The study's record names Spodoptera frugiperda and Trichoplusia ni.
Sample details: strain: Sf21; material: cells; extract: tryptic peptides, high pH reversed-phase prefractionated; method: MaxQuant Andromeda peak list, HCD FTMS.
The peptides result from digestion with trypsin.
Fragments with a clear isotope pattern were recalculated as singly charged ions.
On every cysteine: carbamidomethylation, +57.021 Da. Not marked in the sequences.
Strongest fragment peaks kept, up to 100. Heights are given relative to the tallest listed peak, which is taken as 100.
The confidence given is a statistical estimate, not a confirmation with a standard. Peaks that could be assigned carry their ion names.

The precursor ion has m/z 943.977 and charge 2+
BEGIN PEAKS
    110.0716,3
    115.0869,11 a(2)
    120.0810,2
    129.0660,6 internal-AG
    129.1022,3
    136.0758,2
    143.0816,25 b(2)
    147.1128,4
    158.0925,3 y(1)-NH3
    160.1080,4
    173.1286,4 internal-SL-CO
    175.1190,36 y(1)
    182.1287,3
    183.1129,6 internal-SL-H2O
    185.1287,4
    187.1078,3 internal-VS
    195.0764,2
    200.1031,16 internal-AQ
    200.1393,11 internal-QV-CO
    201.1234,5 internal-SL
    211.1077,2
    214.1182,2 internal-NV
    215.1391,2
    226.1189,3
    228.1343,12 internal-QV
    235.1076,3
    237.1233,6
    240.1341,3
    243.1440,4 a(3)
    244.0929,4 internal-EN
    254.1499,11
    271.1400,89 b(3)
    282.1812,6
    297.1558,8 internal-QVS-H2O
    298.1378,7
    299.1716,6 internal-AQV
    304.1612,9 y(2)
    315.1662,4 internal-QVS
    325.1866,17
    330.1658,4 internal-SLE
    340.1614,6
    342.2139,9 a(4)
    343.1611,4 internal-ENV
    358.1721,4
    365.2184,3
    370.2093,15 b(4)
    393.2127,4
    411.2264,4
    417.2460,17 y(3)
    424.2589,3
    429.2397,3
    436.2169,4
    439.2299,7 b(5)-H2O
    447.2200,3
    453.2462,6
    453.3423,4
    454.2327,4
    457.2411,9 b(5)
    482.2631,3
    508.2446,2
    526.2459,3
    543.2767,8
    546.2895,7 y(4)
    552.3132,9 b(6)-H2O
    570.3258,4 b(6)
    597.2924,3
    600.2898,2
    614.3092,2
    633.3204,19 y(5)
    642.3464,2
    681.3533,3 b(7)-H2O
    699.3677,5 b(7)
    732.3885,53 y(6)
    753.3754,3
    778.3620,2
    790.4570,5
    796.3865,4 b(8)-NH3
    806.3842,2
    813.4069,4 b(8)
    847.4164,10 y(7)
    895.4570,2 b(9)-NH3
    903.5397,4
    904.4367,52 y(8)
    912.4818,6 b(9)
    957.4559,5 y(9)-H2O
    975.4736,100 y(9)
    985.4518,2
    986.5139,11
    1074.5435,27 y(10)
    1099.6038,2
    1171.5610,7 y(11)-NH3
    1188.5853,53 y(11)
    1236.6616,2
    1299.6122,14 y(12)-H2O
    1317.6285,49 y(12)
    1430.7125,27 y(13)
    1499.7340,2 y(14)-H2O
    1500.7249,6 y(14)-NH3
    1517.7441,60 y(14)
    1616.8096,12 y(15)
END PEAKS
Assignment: AAQVSLENVAGDVSELER - 0.99
Mods: none
Bond coverage: 16 of 17